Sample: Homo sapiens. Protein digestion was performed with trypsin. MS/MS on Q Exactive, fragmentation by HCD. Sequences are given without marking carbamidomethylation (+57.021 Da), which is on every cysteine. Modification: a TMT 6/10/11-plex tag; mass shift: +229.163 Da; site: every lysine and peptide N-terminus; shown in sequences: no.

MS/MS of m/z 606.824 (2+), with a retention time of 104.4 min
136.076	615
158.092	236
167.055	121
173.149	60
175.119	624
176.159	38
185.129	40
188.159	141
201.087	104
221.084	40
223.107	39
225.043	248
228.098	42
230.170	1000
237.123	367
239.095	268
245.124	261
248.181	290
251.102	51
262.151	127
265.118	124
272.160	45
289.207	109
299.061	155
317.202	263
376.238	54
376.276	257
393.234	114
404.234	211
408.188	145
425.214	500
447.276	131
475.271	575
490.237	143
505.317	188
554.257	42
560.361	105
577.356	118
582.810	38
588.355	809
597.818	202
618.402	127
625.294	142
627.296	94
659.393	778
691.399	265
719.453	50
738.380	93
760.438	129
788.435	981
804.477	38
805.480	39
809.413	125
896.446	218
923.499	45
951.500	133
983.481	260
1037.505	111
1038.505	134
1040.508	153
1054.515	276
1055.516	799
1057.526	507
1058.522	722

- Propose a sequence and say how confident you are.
  SSALAEYSR, probability 99%

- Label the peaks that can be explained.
  136.076 Imm-Y
158.092 y1-NH3
175.119 y1
185.129 int. AL
201.087 int. AE
223.107 int. YS-CO
230.170 cleaved tag
245.124 y2-NH3
251.102 int. YS
262.151 y2
272.160 int. SAL
289.207 a1
317.202 b1
376.238 a2
404.234 b2
408.188 y3-NH3
425.214 y3
447.276 a3
475.271 b3
554.257 y4
560.361 a4
588.355 b4
597.818 p-H2O^2
625.294 y5
659.393 b5
738.380 y6
760.438 a6
788.435 b6
809.413 y7
896.446 y8
923.499 a7
951.500 b7

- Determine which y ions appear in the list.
  y1, y2, y3, y4, y5, y6, y7 and y8.

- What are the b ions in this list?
  b1, b2, b3, b4, b5, b6 and b7.

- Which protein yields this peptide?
  Nonsense-mediated mRNA decay factor SMG9 (SMG9, Q9H0W8), residues 509 to 517.